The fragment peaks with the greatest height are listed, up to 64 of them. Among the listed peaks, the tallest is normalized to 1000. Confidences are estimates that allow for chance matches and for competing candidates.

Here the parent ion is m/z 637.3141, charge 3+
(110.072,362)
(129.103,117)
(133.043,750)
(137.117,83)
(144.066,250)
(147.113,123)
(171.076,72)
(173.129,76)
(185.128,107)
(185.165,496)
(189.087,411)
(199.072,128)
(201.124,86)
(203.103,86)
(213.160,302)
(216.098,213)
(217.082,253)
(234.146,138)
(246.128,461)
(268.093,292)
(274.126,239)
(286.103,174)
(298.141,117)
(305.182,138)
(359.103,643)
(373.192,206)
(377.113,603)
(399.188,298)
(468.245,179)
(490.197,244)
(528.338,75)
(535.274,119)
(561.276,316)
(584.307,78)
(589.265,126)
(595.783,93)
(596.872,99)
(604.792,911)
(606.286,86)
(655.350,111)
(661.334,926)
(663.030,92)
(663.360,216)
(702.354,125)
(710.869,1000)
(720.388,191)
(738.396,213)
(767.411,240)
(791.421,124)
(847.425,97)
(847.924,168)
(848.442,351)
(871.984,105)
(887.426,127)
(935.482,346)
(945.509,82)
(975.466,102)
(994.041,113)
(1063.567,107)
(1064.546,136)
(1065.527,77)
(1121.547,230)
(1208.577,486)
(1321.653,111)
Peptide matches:
1. DTC(+57.02)IVISGESGAGKTEASK (high)
Mods: carbamidomethylation on C3
Chemical formula: C77H132N22O32S
Calculated mass: 1908.9099 Da
Explained intensity: 72%
Stretches of unproven order: D1-T2, G8-E9, G13-K14, T15-E16
Ion assignments: 129.103 is y1-H2O, 133.043 is immonium C(cam), 147.113 is y1, 173.129 is internal IS-CO, 185.165 is internal IV-CO, 189.087 is a2, 199.072 is b2-H2O, 201.124 is internal IS, 213.160 is internal IV, 216.098 is internal SGA, 217.082 is b2, 234.146 is y2, 305.182 is y3, 359.103 is b3-H2O, 373.192 is internal C(+57.02)IV, 377.113 is b3, 468.245 is y10²⁺, 490.197 is b4, 535.274 is y5, 561.276 is y12²⁺, 589.265 is b5, 595.783 is y13-H2O²⁺, 604.792 is y13²⁺, 661.334 is y14²⁺, 702.354 is b6, 710.869 is y15²⁺, 720.388 is y7, 767.411 is y16²⁺, 791.421 is y8, 847.425 is y17²⁺, 847.924 is y17²⁺ isotope, 848.442 is y9, 935.482 is y10, 1121.547 is y12, 1208.577 is y13, 1321.653 is y14

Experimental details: Species: Homo sapiens. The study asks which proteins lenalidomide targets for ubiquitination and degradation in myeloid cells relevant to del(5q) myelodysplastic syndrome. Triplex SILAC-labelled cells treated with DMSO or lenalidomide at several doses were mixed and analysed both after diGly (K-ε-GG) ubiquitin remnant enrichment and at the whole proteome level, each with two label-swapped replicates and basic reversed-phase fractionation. Sample conditions: extract: whole proteome; method: triplex SILAC (light/medium/heavy), basic reversed-phase fractionation, Q Exactive; silac mix: light DMSO, medium lenalidomide 1 uM, heavy lenalidomide 10 uM; fraction: 12. Peptides were produced with trypsin as the protease. Fragmentation method: HCD.